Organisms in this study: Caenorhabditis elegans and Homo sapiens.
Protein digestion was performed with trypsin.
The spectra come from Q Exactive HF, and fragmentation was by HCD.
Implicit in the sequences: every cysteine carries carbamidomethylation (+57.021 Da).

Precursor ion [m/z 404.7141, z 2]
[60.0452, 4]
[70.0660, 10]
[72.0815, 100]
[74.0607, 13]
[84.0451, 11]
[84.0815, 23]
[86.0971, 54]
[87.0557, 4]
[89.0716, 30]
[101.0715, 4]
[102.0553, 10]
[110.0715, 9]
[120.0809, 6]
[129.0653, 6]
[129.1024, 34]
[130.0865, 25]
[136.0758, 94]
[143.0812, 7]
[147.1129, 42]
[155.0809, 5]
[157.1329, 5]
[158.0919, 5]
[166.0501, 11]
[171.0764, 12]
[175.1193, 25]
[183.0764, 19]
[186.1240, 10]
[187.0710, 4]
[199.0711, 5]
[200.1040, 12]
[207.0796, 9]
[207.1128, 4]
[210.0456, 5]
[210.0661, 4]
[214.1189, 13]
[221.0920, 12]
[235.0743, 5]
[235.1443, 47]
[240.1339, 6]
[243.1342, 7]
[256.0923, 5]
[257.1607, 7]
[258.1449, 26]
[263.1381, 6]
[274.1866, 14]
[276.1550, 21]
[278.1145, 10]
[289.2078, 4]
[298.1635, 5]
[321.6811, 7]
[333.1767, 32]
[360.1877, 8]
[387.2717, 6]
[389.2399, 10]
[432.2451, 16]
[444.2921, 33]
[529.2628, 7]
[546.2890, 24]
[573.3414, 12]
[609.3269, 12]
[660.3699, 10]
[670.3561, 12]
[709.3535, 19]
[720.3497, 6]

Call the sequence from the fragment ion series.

A precursor at m/z 404.7141 with charge 2+ means a neutral mass of 807.414 Da.

y ions: C-terminus first, starting mass water plus a proton (19.018):
y1 147.1129: +128.0951 = K
y2 276.1550: +129.0421 = E
y3 333.1767: +57.0217 = G
y4 432.2451: +99.0684 = V
y5 546.2890: +114.0439 = N
y6 709.3535: +163.0645 = Y
From the final y ion to the whole peptide (MH+): 99.07 = V

Sequence matched: VYNVGEK (theoretical mass 807.413 Da).

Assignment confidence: 99%
Ions assigned: 147.1129 (y1), 276.1550 (y2), 333.1767 (y3), 432.2451 (y4), 546.2890 (y5), 709.3535 (y6), 263.1381 (b2), 129.1024 (y1-H2O), 130.0865 (y1-NH3), 258.1449 (y2-H2O), 529.2628 (y5-NH3), 235.1443 (a2), 186.1240 (internal-NV-CO), 187.0710 (internal-GE), 214.1189 (internal-NV), 278.1145 (internal-YN), 72.0815 (imm(V)), 84.0451 (imm(E-H2O)), 84.0815 (imm(K-NH3)), 87.0557 (imm(N)), 102.0553 (imm(E)), 136.0758 (imm(Y))